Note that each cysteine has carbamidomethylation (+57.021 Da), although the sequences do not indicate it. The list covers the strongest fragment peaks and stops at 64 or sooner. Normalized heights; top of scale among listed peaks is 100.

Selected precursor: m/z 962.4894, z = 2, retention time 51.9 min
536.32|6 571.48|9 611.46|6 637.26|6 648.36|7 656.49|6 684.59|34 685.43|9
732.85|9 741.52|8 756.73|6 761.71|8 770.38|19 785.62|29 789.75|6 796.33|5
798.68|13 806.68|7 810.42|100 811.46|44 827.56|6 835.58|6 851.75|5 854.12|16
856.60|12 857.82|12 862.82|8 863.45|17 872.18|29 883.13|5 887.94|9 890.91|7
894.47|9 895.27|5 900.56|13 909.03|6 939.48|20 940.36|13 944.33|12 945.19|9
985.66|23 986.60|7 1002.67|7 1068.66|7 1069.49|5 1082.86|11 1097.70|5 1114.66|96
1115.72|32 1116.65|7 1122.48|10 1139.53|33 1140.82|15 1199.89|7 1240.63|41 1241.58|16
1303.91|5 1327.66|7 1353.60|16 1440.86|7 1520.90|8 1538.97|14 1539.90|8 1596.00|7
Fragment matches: 810.42 [y8]; 1114.66 [b10]; 811.46 [y8 M+1]; 1240.63 [y12]; 684.59 [b6]; 1139.53 [y11]; 1115.72 [b10 M+1]; 872.18 [b17++]; 785.62 [b7]; 985.66 [b9]; 939.48 [y9]; 1353.60 [y13]; 1241.58 [y12 M+1]; 1538.97 [b15]; 798.68 [b16++]; 940.36 [y9 M+1]; 856.60 [b8]; 1122.48 [y11-NH3]; 685.43 [b6 M+1]; 571.48 [b5]; 1539.90 [b15 M+1]; 1520.90 [b15-H2O]; 1596.00 [b16]; 1068.66 [y10]; 986.60 [b9 M+1]; 1069.49 [y10 M+1]; 1097.70 [b10-NH3]
Possible sequences:
* KESLLLTAEEPGGNVGFY 99%
Protein's organism: Acanthamoeba castellanii
Peptide ends: one end was not made by the enzyme
Residues whose order the peaks leave open: K1-L5, P11-V15

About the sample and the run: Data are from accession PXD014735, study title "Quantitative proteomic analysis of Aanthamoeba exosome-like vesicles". Sample origin: Acanthamoeba castellanii. Sample details: strain: ATCC 30010; material: extracellular vesicles from culture supernatant; medium: PYG medium (proteose peptone yeast extract glucose); extract: exosome-like vesicle protein, trypsin digest, desalted. Proteolytic enzyme: trypsin. Peptides were fragmented with CID and the spectra were recorded on LTQ Orbitrap. MS2 resolution: low (0.5 m/z tolerance).